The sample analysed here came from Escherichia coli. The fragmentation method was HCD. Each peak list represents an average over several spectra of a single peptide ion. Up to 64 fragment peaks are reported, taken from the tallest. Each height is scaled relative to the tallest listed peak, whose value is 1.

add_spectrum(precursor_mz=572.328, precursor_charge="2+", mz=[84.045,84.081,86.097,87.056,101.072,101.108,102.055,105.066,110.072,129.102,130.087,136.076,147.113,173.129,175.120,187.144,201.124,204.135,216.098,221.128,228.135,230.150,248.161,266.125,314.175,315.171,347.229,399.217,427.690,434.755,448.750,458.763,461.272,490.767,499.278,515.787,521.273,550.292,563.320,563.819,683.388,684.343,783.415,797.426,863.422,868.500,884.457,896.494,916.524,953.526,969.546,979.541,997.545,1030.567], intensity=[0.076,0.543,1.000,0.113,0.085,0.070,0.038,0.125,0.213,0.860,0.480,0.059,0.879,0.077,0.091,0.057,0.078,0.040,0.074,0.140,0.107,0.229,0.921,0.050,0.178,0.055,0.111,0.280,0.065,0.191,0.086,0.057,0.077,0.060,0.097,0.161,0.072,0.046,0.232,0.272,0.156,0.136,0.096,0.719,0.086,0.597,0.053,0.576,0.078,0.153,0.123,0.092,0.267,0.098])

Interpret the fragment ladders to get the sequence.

With m/z 572.328 and charge 2+, the precursor has a neutral mass of 1142.641 Da.

Series: y; read from: C-terminus; start: water plus a proton (19.018):
y1 147.113: +128.095 = K
y2 248.161: +101.048 = T
y3 347.229: +99.068 = V
y4 461.272: +114.043 = N
y ion 916.524: +455.252 = a gap, not read here
y ion 1030.567: +114.043 = N
From the last y ion to the whole peptide (MH+): 113.08 = L/I

With a proton (1.007) as the starting point, the b ladder from the N-terminus reads:
b2 228.135: +227.128 = a gap (could be A + R, or L/I + N, or Q + V, in either order)
b ion 683.388: +455.253 = a gap, not read here
b ion 797.426: +114.038 = N
b ion 896.494: +99.068 = V
b ion 997.545: +101.051 = T
MH+ minus water minus the last b ion: 128.09 = K

So far the sequence reads LN[455.253]NVTK, with masses in place of the unread parts. Read L as L or I.

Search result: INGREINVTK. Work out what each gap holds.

455.253 Da is GREI, whose residues add up to 455.249.
Total: 1142.641 Da calculated, 1142.641 Da from the precursor.

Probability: 99%
Peak labels: imm. L/I 86.10, y2 248.16, y1 147.11, y1-H2O 129.10, b7 797.43, a8 868.50, b8 896.49, imm. K-NH3 84.08, y1-NH3 130.09, b7++ 399.22, p-NH3++ 563.82, b9 997.55, p-H2O++ 563.32, y2-H2O 230.15, y9++ 515.79, b6 683.39, a9 969.55, imm. N 87.06, y3 347.23, b2 228.14, y9 1030.57, b9++ 499.28, b9-H2O 979.54, b8++ 448.75, y8 916.52, internal VT 201.12, internal VT-CO 173.13, y4 461.27, imm. E-H2O 84.05, imm. K 101.11, b9-NH3++ 490.77, y8++ 458.76, internal NVT 315.17, imm. E 102.06